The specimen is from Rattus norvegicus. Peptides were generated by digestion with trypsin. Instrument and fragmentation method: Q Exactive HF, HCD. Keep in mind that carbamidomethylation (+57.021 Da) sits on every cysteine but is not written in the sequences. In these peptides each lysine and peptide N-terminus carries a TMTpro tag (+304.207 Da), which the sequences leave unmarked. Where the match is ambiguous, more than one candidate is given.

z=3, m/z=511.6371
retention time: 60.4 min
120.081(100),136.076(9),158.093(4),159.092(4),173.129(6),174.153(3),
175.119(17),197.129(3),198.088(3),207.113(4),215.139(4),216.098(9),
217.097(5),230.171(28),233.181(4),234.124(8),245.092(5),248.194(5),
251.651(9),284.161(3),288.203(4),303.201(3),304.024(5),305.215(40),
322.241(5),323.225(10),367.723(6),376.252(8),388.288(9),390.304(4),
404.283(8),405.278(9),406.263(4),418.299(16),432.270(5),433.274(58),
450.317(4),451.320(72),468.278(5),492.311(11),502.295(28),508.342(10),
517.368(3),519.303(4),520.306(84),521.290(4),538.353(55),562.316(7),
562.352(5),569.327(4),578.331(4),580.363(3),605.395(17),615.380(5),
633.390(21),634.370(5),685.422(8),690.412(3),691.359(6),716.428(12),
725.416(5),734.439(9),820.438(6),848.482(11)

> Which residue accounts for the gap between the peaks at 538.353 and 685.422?
They sit 147.069 apart, and that matches phenylalanine (F) (residue mass 147.068).

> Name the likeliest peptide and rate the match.
* QSLTNFSK [firm, 99%]

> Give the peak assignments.
120.081 imm F, 197.129 internal-LT-H2O, 198.088 internal-TN-H2O, 215.139 internal-LT, 216.098 internal-TN, 305.215 whole tag, 405.278 a1, 433.274 b1, 451.320 y1, 492.311 a2, 502.295 b2-H2O, 520.306 b2, 538.353 y2, 605.395 a3, 615.380 b3-H2O, 633.390 b3, 685.422 y3, 716.428 b4-H2O, 734.439 b4, 848.482 b5

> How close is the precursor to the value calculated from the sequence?
The theoretical m/z is 511.6358, which gives an error of +2.6 ppm.